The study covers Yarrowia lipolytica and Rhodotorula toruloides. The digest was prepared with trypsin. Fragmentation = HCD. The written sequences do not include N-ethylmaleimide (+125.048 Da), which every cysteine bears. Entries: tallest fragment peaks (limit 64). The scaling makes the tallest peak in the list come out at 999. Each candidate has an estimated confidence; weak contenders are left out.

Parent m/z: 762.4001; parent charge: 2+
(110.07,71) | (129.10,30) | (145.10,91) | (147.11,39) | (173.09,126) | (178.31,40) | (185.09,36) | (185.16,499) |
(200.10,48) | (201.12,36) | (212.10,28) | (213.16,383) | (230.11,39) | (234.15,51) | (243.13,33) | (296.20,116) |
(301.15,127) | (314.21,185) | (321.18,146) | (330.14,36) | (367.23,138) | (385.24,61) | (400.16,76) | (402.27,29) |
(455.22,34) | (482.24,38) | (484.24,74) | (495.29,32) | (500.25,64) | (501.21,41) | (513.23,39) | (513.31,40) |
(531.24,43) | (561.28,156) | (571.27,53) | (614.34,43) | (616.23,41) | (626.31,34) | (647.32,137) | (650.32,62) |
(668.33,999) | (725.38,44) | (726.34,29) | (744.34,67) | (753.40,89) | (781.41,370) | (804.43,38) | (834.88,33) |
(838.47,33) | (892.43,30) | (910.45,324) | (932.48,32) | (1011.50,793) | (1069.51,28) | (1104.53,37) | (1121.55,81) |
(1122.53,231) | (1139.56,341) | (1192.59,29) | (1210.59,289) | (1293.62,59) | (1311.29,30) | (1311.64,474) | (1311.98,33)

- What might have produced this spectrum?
  LVTAQTELPSYSSK
Match confidence: 99%
Lower-ranked matches: none close

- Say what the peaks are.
  129.10	y1-H2O
145.10	int. TA-CO
147.11	y1
173.09	int. TA
185.09	int. PS
185.16	a2
200.10	int. AQ
201.12	int. VT
212.10	int. QT-H2O
213.16	b2
230.11	int. QT
234.15	y2
243.13	int. EL
296.20	b3-H2O
301.15	int. TAQ
314.21	b3
321.18	y3
367.23	b4-H2O
385.24	b4
484.24	y4
495.29	b5-H2O
513.31	b5
561.28	y10-H2O++
571.27	y5
647.32	y12-H2O++
650.32	y6-H2O
668.33	y6
725.38	b7-H2O
753.40	prec-H2O++
781.41	y7
838.47	b8-H2O
910.45	y8
1011.50	y9
1121.55	y10-H2O
1122.53	y10-NH3
1139.56	y10
1192.59	y11-H2O
1210.59	y11
1311.64	y12